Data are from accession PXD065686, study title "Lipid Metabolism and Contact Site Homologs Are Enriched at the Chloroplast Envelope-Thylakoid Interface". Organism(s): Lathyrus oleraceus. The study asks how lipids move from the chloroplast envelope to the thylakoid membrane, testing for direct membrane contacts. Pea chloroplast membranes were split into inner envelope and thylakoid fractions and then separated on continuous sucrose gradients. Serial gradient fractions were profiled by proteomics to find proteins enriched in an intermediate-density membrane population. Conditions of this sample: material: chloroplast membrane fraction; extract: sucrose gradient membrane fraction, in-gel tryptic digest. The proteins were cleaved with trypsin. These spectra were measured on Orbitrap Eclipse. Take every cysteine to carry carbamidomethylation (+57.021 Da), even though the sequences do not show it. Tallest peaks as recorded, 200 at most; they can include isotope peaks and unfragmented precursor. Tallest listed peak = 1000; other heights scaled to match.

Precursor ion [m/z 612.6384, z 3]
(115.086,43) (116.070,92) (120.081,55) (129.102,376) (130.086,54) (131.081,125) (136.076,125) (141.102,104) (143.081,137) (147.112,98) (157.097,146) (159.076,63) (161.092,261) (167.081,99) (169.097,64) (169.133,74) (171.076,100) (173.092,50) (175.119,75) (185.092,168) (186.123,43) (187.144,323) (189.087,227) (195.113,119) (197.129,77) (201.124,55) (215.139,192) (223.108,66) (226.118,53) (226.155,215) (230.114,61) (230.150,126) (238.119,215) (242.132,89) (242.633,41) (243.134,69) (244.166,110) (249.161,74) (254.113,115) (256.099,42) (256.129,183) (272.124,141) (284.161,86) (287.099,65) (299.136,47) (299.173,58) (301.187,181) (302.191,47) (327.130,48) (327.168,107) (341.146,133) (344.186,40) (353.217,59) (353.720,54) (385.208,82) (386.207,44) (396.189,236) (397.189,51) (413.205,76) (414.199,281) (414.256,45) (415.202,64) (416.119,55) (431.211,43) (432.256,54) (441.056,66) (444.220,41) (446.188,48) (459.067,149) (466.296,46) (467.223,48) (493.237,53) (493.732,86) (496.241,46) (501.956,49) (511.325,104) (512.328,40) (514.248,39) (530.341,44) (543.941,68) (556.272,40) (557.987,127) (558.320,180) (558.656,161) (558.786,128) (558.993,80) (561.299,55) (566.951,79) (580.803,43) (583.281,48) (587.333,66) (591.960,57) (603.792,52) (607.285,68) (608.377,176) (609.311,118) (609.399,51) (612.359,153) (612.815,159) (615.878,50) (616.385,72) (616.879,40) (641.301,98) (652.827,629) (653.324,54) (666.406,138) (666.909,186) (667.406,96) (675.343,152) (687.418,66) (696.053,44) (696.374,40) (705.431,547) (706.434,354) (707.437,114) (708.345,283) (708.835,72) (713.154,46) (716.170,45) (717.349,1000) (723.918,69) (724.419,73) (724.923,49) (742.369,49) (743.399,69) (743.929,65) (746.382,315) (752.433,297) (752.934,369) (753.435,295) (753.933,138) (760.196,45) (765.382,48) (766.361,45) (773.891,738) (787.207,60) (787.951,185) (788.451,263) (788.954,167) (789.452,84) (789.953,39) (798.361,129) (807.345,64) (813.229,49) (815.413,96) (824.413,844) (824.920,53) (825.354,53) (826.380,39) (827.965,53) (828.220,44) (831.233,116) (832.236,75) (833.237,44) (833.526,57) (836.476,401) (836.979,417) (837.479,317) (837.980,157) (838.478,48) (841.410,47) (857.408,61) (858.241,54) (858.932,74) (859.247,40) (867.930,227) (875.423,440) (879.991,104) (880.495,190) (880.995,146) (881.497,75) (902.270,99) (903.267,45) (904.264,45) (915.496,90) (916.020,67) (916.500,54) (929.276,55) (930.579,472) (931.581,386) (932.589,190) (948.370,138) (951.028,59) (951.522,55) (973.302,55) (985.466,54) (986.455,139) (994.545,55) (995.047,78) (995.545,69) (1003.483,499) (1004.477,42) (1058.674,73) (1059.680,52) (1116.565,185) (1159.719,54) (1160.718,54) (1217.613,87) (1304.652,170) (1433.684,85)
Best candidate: TSTLESTLQEANEREK
P(correct): 99%
Also possible: -
PTMs: none; Calculated monoisotopic mass: 1834.8908 Da; Bond coverage: 14 of 15; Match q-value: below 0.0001; Protein: Uncharacterized protein (KIW84_074098, A0A9D4VSV0); Location: 681-696; Taxon: Pisum sativum
Fragment annotation:
- y12²⁺, 717.349
- y14²⁺, 824.413
- y13²⁺, 773.891
- y11²⁺, 652.827
- y8, 1003.483
- y7, 875.423
- y1-H2O, 129.102
- int. TL-CO, 187.144
- y6, 746.382
- y12-H2O²⁺, 708.345
- a2, 161.092
- y15²⁺, 867.930
- b2, 189.087
- int. TL, 215.139
- y9, 1116.565
- y11, 1304.652
- y5, 675.343
- b3-H2O, 272.124
- y8-NH3, 986.455
- y9²⁺, 558.786
- y10²⁺, 609.311
- b2-H2O, 171.076
- y1, 147.112
- b8-H2O, 815.413
- y10, 1217.613
- y8-NH3²⁺, 493.732
- y12, 1433.684
- b4-H2O, 385.208
- int. TL-H2O, 197.129
- y15-H2O²⁺, 858.932
- y12-NH3²⁺, 708.835
- int. LE, 243.134
- y7-H2O, 857.408
- y4, 561.299
- y8-H2O, 985.466
- y11²⁺ isotope, 653.324
- y3, 432.256
- y1-NH3, 130.086
- y14²⁺ isotope, 824.920
- y8-H2O²⁺, 493.237
- y13-NH3²⁺, 765.382
- int. STLE, 431.211
- b5-H2O, 514.248